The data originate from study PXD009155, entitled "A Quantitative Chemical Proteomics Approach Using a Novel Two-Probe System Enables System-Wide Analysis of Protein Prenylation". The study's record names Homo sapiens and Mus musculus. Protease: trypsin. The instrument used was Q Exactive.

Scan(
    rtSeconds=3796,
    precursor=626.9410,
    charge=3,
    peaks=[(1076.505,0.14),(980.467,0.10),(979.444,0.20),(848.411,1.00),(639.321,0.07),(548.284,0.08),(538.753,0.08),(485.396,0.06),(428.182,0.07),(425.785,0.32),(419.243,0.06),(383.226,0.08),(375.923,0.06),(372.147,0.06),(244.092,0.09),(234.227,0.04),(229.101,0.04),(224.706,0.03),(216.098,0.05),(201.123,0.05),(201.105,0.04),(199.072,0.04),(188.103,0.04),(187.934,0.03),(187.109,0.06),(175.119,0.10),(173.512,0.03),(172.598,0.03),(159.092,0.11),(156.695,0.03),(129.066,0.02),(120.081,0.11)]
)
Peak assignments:
y7	848.411
y8	979.444
y9	1076.505
imm. W	159.092
y1	175.119
int QD	244.092
y4	548.284
y9++	538.753
y3	419.243
b2	216.098
int PM-CO	201.105
int PM	229.101
a2	188.103
b2-NH3	199.072
Rank 1: NTSEQDQPMGGWEMIR - very likely
Mods: none